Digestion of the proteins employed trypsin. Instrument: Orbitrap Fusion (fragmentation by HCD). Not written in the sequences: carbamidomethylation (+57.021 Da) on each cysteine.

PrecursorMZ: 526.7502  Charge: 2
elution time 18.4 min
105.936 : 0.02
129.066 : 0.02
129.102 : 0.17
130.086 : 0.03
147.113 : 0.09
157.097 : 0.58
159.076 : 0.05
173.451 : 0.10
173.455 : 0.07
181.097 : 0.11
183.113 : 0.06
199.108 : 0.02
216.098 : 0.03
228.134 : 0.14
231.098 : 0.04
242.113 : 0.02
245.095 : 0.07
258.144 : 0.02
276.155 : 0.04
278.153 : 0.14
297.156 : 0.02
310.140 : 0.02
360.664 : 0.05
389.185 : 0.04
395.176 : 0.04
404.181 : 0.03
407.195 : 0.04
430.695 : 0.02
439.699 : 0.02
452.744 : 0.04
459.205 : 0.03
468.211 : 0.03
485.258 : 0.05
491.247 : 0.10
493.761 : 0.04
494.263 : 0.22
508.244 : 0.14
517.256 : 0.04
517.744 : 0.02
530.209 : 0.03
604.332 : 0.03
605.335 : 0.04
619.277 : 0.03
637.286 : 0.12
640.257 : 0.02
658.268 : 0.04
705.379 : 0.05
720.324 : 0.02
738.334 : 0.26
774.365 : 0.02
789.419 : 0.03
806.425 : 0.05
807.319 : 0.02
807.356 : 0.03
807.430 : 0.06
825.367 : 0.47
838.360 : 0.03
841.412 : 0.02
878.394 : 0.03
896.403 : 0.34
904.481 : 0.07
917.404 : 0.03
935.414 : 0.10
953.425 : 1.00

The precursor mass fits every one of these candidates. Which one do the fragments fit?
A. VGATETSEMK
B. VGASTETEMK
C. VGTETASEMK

Option B.

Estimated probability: 0.99
Peak assignments: 147.113: y1, 278.153: y2, 407.195: y3, 508.244: y4, 637.286: y5, 738.334: y6, 825.367: y7, 896.403: y8, 953.425: y9, 157.097: b2, 228.134: b3, 130.086: y1-NH3, 389.185: y3-H2O, 619.277: y5-H2O, 310.140: y5-H2O++, 720.324: y6-H2O, 360.664: y6-H2O++, 807.356: y7-H2O, 404.181: y7-H2O++, 878.394: y8-H2O, 439.699: y8-H2O++, 935.414: y9-H2O, 468.211: y9-H2O++, 297.156: b4-H2O, 129.102: a2, 517.744: precursor-H2O++, 129.066: GA internal, 159.076: AS internal, 216.098: GAS internal, 231.098: TE internal
Likely interfering peptide: M[Oxidation]PTTISQEK (2+, m/z 525.76): 245.095: b2, 276.155: y2, 491.247: y4, 604.332: y5, 705.379: y6, 806.425: y7